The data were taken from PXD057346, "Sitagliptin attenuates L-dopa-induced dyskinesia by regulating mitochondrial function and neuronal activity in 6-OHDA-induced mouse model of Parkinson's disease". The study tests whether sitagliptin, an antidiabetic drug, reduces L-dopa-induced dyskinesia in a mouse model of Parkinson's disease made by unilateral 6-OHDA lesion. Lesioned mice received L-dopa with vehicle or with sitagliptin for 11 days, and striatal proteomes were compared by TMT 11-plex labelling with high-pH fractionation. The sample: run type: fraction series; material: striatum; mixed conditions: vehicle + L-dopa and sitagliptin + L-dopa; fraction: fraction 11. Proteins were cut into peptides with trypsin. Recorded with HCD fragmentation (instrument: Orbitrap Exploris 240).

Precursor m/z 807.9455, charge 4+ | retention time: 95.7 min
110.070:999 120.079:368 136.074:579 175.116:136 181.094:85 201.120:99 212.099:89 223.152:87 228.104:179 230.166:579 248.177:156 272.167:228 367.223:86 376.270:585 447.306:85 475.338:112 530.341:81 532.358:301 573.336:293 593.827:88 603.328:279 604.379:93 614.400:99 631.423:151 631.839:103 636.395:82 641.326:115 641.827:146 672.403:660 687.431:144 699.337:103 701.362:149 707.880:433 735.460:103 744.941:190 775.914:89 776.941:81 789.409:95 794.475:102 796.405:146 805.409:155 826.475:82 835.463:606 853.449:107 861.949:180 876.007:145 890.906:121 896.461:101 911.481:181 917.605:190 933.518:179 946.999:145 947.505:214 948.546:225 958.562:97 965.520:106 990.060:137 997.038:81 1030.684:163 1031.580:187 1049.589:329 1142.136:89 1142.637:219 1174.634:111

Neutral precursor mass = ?
Multiplying (m/z − 1.00728) by 4 gives a neutral mass of 3227.753 Da.

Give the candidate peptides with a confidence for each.
1) [+229.1629]-ETLVYLTHLDYVDTEIIM[+15.9949]TK[+229.1629]K[+229.1629] 99%

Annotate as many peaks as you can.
{"110.070": "immonium H", "672.403": "b4", "835.463": "b5", "376.270": "y1", "136.074": "immonium Y", "230.166": "intact tag", "707.880": "b10²⁺", "1049.589": "b7", "573.336": "b3", "948.546": "b6", "744.941": "y9-CH4SO²⁺", "917.605": "y4-CH4SO", "1031.580": "b7-H2O", "933.518": "y12-CH4SO²⁺", "1030.684": "y5-CH4SO", "965.520": "y12²⁺", "794.475": "y10-CH4SO²⁺", "896.461": "b13²⁺", "789.409": "b11²⁺", "593.827": "b8²⁺", "826.475": "y10²⁺", "776.941": "y9²⁺"}

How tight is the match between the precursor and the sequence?
The theoretical m/z is 807.9566, which gives an error of -13.7 ppm.